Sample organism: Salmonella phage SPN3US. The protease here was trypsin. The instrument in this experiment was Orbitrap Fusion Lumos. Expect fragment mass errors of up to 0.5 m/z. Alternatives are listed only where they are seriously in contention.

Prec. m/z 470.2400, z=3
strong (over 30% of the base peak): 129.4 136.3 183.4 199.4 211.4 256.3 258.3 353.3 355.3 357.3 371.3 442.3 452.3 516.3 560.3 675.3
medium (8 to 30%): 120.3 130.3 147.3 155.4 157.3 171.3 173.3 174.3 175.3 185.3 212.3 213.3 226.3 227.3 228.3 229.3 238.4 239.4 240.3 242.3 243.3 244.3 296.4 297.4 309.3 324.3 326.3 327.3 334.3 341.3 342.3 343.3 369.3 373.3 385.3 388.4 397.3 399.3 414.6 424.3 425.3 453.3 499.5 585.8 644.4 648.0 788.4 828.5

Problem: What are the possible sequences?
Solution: GVSTYLLDGDNVR
Match confidence: confident, 99%

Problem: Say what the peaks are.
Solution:
y6: 675.3
y5: 560.3
y2-H2O: 256.3
imm Y: 136.3
y7: 788.4
y3: 388.4
y1: 175.3
b3: 244.3